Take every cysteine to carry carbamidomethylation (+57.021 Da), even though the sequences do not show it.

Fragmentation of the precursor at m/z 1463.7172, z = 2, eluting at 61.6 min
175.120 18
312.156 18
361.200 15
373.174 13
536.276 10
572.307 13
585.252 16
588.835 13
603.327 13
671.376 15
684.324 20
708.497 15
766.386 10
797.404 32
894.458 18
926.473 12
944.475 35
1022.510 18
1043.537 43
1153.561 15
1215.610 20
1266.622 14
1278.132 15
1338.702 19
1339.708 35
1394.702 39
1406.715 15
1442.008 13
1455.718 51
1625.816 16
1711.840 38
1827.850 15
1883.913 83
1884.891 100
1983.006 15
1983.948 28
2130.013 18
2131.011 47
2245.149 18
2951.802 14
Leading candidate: DKEPDVLFVGDSMVQLMQQYEIWR, 0.99
Modified residues: none
Error: +5.4 ppm
Cleavages seen: 16 of 23
Order taken from the database: D1-E3, P4-D5, G10-D11, S12-V14, E21-I22
Interpreted peaks: y1 175.120, y2 361.200, y4 603.327, y5 766.386, y6 894.458, y7 1022.510, y8 1153.561, y9 1266.622, y10 1394.702, y13 1711.840, y15 1883.913, y17 2130.013, b3 373.174, b5 585.252, b6 684.324, b7 797.404, b8 944.475, b9 1043.537, b11 1215.610, b8-H2O 926.473, internal-PDV 312.156, internal-PDVLF 572.307, internal-PDVLFV 671.376

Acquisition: Sample source (organism): Homo sapiens. The digesting enzyme was trypsin. The technique used to fragment the peptides was HCD.